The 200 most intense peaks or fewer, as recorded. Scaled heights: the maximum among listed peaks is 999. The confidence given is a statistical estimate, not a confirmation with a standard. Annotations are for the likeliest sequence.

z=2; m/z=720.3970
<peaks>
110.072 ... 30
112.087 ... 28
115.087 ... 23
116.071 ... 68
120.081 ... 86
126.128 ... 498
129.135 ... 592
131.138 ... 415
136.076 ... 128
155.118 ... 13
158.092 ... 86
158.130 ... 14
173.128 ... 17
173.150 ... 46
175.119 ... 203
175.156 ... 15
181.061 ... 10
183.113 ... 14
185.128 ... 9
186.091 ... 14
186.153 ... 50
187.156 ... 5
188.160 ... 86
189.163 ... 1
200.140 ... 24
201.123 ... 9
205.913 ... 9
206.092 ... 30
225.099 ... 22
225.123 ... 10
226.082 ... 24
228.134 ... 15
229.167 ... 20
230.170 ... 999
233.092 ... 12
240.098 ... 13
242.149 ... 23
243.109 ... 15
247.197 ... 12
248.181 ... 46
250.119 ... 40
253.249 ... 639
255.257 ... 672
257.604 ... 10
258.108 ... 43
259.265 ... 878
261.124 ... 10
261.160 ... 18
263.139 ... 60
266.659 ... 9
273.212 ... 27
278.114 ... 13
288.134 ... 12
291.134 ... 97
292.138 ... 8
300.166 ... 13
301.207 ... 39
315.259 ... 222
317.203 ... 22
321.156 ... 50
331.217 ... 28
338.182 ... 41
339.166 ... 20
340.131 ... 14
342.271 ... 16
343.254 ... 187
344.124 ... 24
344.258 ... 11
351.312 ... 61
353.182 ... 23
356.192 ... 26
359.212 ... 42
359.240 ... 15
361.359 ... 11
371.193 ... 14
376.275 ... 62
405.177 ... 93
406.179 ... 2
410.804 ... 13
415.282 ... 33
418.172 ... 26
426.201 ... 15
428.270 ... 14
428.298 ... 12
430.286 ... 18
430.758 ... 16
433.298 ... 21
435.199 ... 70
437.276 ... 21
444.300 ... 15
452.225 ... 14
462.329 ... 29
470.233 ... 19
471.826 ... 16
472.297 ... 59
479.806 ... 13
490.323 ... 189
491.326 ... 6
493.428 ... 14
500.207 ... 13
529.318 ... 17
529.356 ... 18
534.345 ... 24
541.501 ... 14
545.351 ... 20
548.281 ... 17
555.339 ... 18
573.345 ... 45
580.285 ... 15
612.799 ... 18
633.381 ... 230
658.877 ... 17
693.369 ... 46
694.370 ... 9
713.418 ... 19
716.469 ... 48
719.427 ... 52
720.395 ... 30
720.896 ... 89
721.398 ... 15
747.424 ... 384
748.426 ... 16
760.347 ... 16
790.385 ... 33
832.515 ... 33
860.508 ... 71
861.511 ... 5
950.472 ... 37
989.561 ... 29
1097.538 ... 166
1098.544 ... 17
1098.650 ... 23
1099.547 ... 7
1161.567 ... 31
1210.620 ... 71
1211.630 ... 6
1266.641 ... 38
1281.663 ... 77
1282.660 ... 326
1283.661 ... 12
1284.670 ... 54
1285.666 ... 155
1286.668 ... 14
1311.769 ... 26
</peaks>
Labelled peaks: 175.119 y1, 338.182 y2, 452.225 y3, 580.285 y4, 693.369 y5, 950.472 y7, 1097.538 y8, 343.254 b1, 490.323 b2, 633.381 b3, 747.424 b4, 860.508 b5, 158.092 y1-17, 321.156 y2-17, 435.199 y3-17, 790.385 y6-17, 315.259 a1, 462.329 a2, 719.427 a4, 832.515 a5, 720.395 precursor^2+, 353.182 E[+14.0157]NL-18 internal, 356.192 NLQ internal, 371.193 E[+14.0157]NL internal, 405.177 FE[+14.0157]N internal, 470.233 NLQN internal, 112.087 immonium R-17, 120.081 immonium F, 136.076 immonium Y, 230.170 whole tag, 126.128 tag reporter, 129.135 tag reporter, 131.138 tag reporter, 344.258 b1 13C, 406.179 FE[+14.0157]N internal 13C, 491.326 b2 13C, 694.370 y5 13C, 748.426 b4 13C, 861.511 b5 13C, 1098.544 y8 13C, 1099.547 y8 13C2
Possible sequences: {"[+229.1629]-IFE[+14.0157]NLQNYR": "45%", "[+229.1629]-LFE[+14.0157]NLQNYR": "45%"}
Neutral mass: 1438.779 Da

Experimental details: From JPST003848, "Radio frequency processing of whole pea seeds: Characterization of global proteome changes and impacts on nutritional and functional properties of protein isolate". The sample was prepared from Lathyrus oleraceus subsp. oleraceus. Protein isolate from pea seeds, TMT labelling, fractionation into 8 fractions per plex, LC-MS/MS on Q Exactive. Recorded for this sample: material: seed protein isolate. Protein digestion was performed with trypsin. Instrument of acquisition: Q Exactive.